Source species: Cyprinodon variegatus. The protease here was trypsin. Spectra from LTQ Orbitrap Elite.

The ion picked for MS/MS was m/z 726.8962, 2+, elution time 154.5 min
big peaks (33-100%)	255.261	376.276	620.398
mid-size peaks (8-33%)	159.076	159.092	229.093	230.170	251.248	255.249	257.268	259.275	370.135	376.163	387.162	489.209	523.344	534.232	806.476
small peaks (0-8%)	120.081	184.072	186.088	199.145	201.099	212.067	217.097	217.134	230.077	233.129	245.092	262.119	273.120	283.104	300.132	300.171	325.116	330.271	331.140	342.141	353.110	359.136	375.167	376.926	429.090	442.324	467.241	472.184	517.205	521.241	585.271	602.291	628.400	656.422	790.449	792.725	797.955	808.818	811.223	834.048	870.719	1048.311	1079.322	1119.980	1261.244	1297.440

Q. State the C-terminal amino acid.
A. Lysine (K).

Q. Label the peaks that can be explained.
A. 120.081: immonium F, 159.076: b2, 159.092: immonium W, 186.088: internal AN, 201.099: internal NN-CO, 229.093: internal NN, 230.170: whole tag, 262.119: internal NF, 273.120: b3, 300.132: internal ANN, 300.171: internal LW, 370.135: b4-NH3, 376.163: internal NNF, 376.276: y1, 387.162: b4, 517.205: b5-NH3, 523.344: y2, 534.232: b5, 620.398: y3, 806.476: y4

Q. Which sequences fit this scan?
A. SANNFLWPFK(tmt) - 0.99

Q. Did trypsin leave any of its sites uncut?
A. Missed cleavages: none.

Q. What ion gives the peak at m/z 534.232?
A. Assignment for m/z 534.232: b5, i.e. the first 5 residues (SANNF), charge 1+.

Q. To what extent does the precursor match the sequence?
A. The calculated m/z is 726.8955, so the error is +1.0 ppm.